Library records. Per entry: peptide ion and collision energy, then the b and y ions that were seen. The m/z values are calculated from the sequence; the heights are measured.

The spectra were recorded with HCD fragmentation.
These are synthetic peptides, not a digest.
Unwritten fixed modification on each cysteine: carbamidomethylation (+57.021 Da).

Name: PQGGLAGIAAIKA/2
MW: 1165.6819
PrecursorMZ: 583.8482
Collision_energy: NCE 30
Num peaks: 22
218.150 912 y2
226.119 999 b2
283.140 159 b3
331.234 174 y3
340.162 116 b4
402.271 145 y4
453.246 174 b5
473.308 188 y5
524.283 130 b6
535.322 87 y12++
581.304 130 b7
586.392 29 y6
643.414 203 y7
694.388 217 b8
714.451 217 y8
765.425 217 b9
827.535 43 y9
836.462 478 b10
884.556 87 y10
941.578 854 y11
949.547 246 b11
1069.636 145 y12

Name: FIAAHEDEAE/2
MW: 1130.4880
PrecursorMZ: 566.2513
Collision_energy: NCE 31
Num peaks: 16
148.060 999 y1
219.098 360 y2
261.160 320 b2
332.197 50 b3
392.685 10 b7++
457.206 50 b8++
492.725 10 b9++
540.293 80 b5
592.210 10 y5
669.336 80 b6
729.269 120 y6
784.362 120 b7
800.306 110 y7
871.343 609 y8
913.405 390 b8
984.442 300 b9

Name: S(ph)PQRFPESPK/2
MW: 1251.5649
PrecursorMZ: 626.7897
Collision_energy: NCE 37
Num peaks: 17
147.113 270 y1
244.166 999 y2
331.198 340 y3
393.117 20 b3
430.735 20 y7++
460.240 20 y4
494.764 40 y8++
543.291 410 y9++
549.218 20 b4
557.293 150 y5
696.286 10 b5
704.361 80 y6
860.462 170 y7
922.382 30 b7
988.521 60 y8
1009.414 60 b8
1085.574 20 y9

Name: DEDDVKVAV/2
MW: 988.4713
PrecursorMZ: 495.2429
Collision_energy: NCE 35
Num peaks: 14
118.086 500 y1
189.123 370 y2
245.077 999 b2
288.192 50 y3
360.104 180 b3
416.287 450 y4
475.131 340 b4
515.355 210 y5
574.199 180 b5
630.382 110 y6
702.294 30 b6
745.409 230 y7
801.362 150 b7
872.400 80 b8

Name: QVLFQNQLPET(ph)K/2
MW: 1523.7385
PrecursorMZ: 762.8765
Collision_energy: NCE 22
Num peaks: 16
147.113 20 y1
228.134 220 b2
328.127 40 y2
341.218 190 b3
488.287 80 b4
554.222 999 y4
592.771 100 y9++
616.345 50 b5
649.313 130 y10++
667.306 190 y5
858.447 60 b7
909.408 160 y7
971.531 290 b8
1037.466 100 y8
1184.535 270 y9
1297.619 280 y10

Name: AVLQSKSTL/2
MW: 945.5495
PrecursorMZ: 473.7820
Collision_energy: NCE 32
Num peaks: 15
132.102 170 y1
171.113 919 b2
233.150 80 y2
284.197 120 b3
320.182 50 y3
332.187 40 y6++
388.729 130 y7++
412.255 40 b4
448.277 280 y4
499.287 90 b5
535.309 999 y5
663.367 460 y6
714.414 40 b7
776.451 440 y7
815.462 20 b8

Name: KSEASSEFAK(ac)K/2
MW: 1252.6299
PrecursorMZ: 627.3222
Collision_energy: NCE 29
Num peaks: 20
147.113 420 y1
216.134 110 b2
317.218 420 y2
345.177 120 b3
388.255 180 y3
416.214 80 b4
503.246 20 b5
535.324 210 y4
554.269 60 b10++
590.278 20 b6
664.366 70 y5
719.321 140 b7
751.398 170 y6
838.430 370 y7
866.389 150 b8
909.468 390 y8
937.426 340 b9
1038.510 350 y9
1107.532 500 b10
1125.542 999 y10

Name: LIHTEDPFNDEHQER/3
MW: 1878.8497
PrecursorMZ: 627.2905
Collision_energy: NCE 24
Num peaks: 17
227.175 56 b2
285.143 56 y4++
349.664 111 y5++
364.234 333 b3
432.220 111 y3
464.199 111 y7++
465.282 56 b4
569.279 111 y4
586.260 999 y9++
643.773 111 y10++
698.322 56 y5
708.295 166 y11++
709.352 333 b6
758.819 555 y12++
813.349 56 y6
827.348 444 y13++
927.391 111 y7

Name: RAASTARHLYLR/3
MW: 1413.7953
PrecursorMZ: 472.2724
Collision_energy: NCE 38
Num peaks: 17
175.119 999 y1
288.203 71 y2
299.183 24 b3
351.208 143 y5++
357.704 143 b7++
386.215 48 b4
426.233 143 b8++
451.266 214 y3
482.775 155 b9++
515.301 24 y8++
558.817 36 y9++
564.350 214 y4
594.336 95 y10++
620.849 59 b11++
629.854 226 y11++
701.409 226 y5
714.401 36 b7

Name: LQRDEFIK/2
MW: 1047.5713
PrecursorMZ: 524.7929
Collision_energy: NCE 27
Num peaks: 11
147.113 629 y1
260.197 190 y2
395.198 110 b6++
407.265 90 y3
513.278 270 b4
536.308 120 y4
642.321 220 b5
651.335 50 y5
789.389 999 b6
807.436 90 y6
902.473 999 b7

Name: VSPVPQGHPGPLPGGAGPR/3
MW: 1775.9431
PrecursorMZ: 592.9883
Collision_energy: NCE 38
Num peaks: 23
175.119 30 y1
187.108 90 b2
284.160 30 b3
306.167 70 y7++
329.193 20 y3
457.252 20 y5
488.272 110 y11++
514.273 60 y6
556.802 30 y12++
585.312 30 y13++
611.326 340 y7
649.342 30 y14++
689.367 30 b15++
697.868 390 y15++
724.410 20 y8
747.402 30 y16++
795.929 20 y17++
821.463 100 y9
878.484 130 y10
975.537 999 y11
1112.596 20 y12
1169.617 40 y13
1394.729 20 y15

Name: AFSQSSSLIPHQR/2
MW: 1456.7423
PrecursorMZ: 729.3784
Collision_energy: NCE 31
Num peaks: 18
175.119 70 y1
219.113 120 b2
303.178 30 y2
306.145 40 b3
440.236 30 y3
521.235 20 b5
537.289 999 y4
620.326 50 y11++
650.373 120 y5
695.299 20 b7
763.457 90 y6
808.384 20 b8
850.489 160 y7
921.468 20 b9
937.521 190 y8
1024.553 290 y9
1152.612 60 y10
1239.644 130 y11

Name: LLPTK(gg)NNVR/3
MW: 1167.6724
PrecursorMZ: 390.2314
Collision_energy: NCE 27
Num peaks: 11
175.119 60 y1
227.175 110 b2
274.187 40 y2
372.709 20 y5++
388.230 40 y3
423.233 100 y6++
471.759 999 y7++
502.273 120 y4
528.301 20 y8++
744.411 170 y5
845.459 230 y6